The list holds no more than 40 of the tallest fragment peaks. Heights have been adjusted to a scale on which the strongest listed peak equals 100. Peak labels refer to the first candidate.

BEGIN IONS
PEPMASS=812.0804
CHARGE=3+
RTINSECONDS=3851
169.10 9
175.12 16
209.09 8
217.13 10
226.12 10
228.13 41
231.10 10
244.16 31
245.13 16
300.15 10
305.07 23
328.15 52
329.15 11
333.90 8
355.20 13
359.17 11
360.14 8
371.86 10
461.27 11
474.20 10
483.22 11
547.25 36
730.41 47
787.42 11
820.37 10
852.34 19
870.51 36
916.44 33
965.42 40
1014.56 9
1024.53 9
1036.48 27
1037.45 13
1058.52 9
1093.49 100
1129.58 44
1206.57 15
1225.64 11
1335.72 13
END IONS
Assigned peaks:
  1093.49 b9
  730.41 y6
  1129.58 y10
  965.42 b8
  547.25 b9++
  244.16 y2
  852.34 b7
  245.13 int PF
  1206.57 b10
  355.20 y3-H2O
  483.22 b8++
  217.13 int PF-CO
Candidate: NAIEH(cam)DDIQIVAVNDPFIEPK
Est. probability: 15%
Other contenders: NAIEHD(cam)DIQIVAVNDPFIEPK - 5%; NAIEHDD(cam)IQIVAVNDPFIEPK - 5%; NAIE(cam)HDDIQIVAVNDPFIEPK - 5%
The site of the modification is ambiguous.
Precursor neutral mass: 2433.219 Da

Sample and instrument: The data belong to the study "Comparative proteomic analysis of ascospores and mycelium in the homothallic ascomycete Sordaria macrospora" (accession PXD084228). The sample is from Sordaria macrospora. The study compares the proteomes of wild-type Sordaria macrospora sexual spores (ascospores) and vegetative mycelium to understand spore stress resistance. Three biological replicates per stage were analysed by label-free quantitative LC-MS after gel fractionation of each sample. Digestion: trypsin. Instrument: Q Exactive HF; fragmentation: HCD.